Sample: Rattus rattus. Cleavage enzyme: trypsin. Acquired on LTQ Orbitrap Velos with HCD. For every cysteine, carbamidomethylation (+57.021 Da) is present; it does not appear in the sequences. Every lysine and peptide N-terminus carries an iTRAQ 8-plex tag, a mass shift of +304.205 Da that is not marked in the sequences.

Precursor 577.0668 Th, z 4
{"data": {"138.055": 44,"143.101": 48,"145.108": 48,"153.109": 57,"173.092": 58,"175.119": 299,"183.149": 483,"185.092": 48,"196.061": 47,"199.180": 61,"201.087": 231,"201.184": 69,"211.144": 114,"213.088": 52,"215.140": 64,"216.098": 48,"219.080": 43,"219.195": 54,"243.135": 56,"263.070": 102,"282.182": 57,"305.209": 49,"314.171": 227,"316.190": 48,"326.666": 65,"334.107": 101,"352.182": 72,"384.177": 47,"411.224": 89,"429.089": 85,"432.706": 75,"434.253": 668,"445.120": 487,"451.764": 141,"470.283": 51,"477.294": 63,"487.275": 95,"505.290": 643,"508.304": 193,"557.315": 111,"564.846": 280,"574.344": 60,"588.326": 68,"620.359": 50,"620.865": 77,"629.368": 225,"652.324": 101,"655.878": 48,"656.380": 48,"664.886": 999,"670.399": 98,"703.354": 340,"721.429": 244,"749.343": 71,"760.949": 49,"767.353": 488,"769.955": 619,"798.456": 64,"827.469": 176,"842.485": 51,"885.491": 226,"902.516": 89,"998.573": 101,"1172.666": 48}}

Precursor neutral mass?
A neutral mass of 2304.238 Da follows from (m/z − 1.00728) × 4.

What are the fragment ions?
173.092 is int(AE-CO), 175.119 is y1, 183.149 is int(PI-CO), 185.092 is int(DP-CO), 201.087 is int(AE), 211.144 is int(PI), 213.088 is int(DP), 215.140 is int(EL-CO), 216.098 is int(SQ), 219.080 is int(AM(+15.99)), 243.135 is int(EL), 263.070 is int(M(+15.99)D), 282.182 is int(PIA), 305.209 is whole tag, 314.171 is int(IAE), 334.107 is int(AM(+15.99)D), 411.224 is int(PIAE), 434.253 is b1, 451.764 is y8++, 470.283 is y4-NH3, 477.294 is a2, 505.290 is b2, 508.304 is y9++, 557.315 is y5-NH3, 564.846 is y10++, 574.344 is y5, 588.326 is b3-CH4SO, 620.359 is y11-H2O++, 629.368 is y11++, 652.324 is b3, 655.878 is y12-H2O++, 656.380 is y12-H2O++ 13C, 664.886 is y12++, 670.399 is y6-NH3, 703.354 is b4-CH4SO, 721.429 is y13++, 749.343 is b4-H2O, 760.949 is y14-H2O++, 767.353 is b4, 769.955 is y14++, 798.456 is y7-NH3, 827.469 is y15++, 885.491 is y8-NH3, 902.516 is y8, 998.573 is y9-NH3

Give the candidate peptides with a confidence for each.
1) EAM(+15.99)DPIAELLSQLSGVRR (confident, 99%)

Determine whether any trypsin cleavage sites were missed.
1; cleavage was missed after R17.